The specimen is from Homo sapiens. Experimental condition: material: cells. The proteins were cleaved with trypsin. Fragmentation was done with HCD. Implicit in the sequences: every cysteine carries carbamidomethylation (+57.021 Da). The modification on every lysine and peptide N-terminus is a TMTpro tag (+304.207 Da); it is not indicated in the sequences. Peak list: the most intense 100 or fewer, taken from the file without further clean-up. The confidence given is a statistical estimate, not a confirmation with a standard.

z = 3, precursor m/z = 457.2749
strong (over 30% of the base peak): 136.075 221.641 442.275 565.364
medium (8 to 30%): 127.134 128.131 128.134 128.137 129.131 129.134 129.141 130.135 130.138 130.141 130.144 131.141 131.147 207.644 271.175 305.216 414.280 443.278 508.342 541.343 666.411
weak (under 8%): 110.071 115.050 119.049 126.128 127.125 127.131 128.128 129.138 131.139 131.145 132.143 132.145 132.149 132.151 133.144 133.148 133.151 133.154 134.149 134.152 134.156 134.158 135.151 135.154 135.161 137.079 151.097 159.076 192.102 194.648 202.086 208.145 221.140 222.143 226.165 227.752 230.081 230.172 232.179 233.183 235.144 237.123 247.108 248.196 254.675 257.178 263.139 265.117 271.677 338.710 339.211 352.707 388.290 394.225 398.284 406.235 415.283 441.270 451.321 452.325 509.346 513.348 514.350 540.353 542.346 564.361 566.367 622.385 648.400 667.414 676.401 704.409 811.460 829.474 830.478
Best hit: HVYTGGK
Assignment confidence: confident, 99%
Chemical formula: C50[13C]14H102N12[15N]4O16
Mass error: +1.3 ppm
Cleavages seen: 6 of 6
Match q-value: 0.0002
Precursor neutral mass: 1368.803 Da
Order taken from the database: none
Peak identities: 110.071 immonium H, 115.050 int. GG, 126.128 tag reporter, 127.125 tag reporter, 127.131 tag reporter, 127.134 tag reporter, 128.128 tag reporter, 128.131 tag reporter, 128.134 tag reporter, 128.137 tag reporter, 129.131 tag reporter, 129.134 tag reporter, 129.138 tag reporter, 129.141 tag reporter, 130.135 tag reporter, 130.138 tag reporter, 130.141 tag reporter, 130.144 tag reporter, 131.139 tag reporter, 131.141 tag reporter, 131.145 tag reporter, 131.147 tag reporter, 132.143 tag reporter, 132.145 tag reporter, 132.149 tag reporter, 132.151 tag reporter, 133.144 tag reporter, 133.148 tag reporter, 133.151 tag reporter, 133.154 tag reporter, 134.149 tag reporter, 134.152 tag reporter, 134.156 tag reporter, 134.158 tag reporter, 135.151 tag reporter, 135.154 tag reporter, 135.161 tag reporter, 136.075 immonium Y, 137.079 immonium Y isotope, 159.076 int. TG, 221.641 b1++, 222.143 b1++ isotope, 226.165 y1++, 235.144 int. VY-CO, 237.123 int. YT-CO, 247.108 int. YT-H2O, 254.675 y2++, 263.139 int. VY, 265.117 int. YT, 271.175 b2++, 271.677 b2++ isotope, 305.216 cleaved tag, 352.707 b3++, 394.225 b4-H2O++, 406.235 y5-H2O++, 414.280 a1, 415.283 a1 isotope, 442.275 b1, 443.278 b1 isotope, 451.321 y1, 452.325 y1 isotope, 508.342 y2, 509.346 y2 isotope, 513.348 a2, 514.350 a2 isotope, 541.343 b2, 542.346 b2 isotope, 565.364 y3, 566.367 y3 isotope, 648.400 y4-H2O, 666.411 y4, 667.414 y4 isotope, 704.409 b3, 811.460 y5-H2O, 829.474 y5, 830.478 y5 isotope